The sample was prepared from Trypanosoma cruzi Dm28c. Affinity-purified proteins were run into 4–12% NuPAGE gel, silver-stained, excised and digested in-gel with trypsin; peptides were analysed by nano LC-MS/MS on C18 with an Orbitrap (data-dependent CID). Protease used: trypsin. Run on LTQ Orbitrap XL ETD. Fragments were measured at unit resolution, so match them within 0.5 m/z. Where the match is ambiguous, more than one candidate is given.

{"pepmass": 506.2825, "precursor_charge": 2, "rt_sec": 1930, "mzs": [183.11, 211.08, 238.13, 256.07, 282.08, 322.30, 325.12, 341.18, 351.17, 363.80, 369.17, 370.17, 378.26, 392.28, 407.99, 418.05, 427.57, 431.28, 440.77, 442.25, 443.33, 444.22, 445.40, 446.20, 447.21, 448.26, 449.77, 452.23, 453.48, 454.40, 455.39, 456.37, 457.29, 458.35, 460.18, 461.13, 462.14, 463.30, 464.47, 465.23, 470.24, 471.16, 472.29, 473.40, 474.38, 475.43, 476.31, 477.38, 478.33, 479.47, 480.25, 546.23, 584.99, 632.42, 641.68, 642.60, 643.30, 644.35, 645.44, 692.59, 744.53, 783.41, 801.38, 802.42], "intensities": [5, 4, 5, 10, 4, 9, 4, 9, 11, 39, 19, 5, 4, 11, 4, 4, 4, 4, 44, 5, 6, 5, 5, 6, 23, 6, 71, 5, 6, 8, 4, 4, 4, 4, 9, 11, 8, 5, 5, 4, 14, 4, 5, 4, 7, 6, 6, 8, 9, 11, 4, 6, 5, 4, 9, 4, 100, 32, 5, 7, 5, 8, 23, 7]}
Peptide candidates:
  LPGTPVGSQR	99%
Modifications: none; Theoretical neutral mass: 1010.5509 Da; Explained intensity: 61%; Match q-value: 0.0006; Protein: Present in the outer mitochondrial membrane proteome 7 (TCDM_00183, V5DUQ9); Species: Trypanosoma cruzi; Neutral mass: 1010.550 Da; Order taken from the database: G3-T4, G7-R10
Matched peaks: 183.11 (a2); 211.08 (b2); 322.30 (y6^2); 341.18 (a4); 351.17 (b4-H2O); 363.80 (y7-H2O^2); 369.17 (b4); 370.17 (b4 M+1); 392.28 (y8-H2O^2); 440.77 (y9-H2O^2); 447.21 (y4); 449.77 (y9^2); 546.23 (y5); 643.30 (y6); 644.35 (y6 M+1); 783.41 (y8-H2O); 801.38 (y8); 802.42 (y8 M+1)